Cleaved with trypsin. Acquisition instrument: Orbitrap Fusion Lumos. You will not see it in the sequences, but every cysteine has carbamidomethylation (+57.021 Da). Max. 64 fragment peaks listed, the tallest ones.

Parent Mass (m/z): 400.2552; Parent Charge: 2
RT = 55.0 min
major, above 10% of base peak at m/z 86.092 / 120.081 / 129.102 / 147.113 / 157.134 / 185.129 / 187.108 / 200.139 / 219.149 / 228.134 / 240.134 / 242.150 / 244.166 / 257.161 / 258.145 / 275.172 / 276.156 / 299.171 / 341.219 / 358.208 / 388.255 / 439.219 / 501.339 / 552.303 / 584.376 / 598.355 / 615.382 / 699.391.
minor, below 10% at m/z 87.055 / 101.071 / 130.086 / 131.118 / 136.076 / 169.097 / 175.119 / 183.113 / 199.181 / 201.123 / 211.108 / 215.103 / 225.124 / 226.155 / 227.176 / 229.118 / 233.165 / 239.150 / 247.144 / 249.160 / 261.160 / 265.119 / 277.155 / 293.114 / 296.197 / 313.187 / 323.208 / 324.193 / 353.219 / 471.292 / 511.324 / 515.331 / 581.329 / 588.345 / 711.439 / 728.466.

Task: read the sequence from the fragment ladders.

For the precursor at m/z 400.2552 in charge state 2+, the neutral mass is 798.496 Da.

y ladder (C-terminus first), start = water + proton (19.018):
y1 147.113: +128.095 = K
y2 275.172: +128.059 = Q
y3 388.255: +113.083 = L/I
y4 501.339: +113.084 = L/I
y5 615.382: +114.043 = N
y6 728.466: +113.084 = L/I
MH+ exceeds the last y ion by 71.04, corresponding to A

b-ion series, N-terminus onward, starting at 1.007 (a proton):
b2 185.129: +184.122 = perhaps A + L/I (order unknown)
b3 299.171: +114.042 = N

For the matched peptide, ALNILQK, the calculated mass is 798.496 Da. The steps do not tell L from I, so the letters chosen there are not shown by the ladders.

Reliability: 98%
Fragment annotation: 147.11 y1+; 275.17 y2+; 388.26 y3+; 501.34 y4+; 615.38 y5+; 728.47 y6+; 185.13 b2+; 299.17 b3+; 129.10 y1-H2O+; 130.09 y1-NH3+; 257.16 y2-H2O+; 258.15 y2-NH3+; 598.36 y5-NH3+; 711.44 y6-NH3+; 157.13 a2+; 199.18 int. IL-CO; 200.14 int. LN-CO; 227.18 int. IL; 228.13 int. LN; 242.15 int. LQ; 341.22 int. LNI; 87.06 Imm-N; 101.07 Imm-Q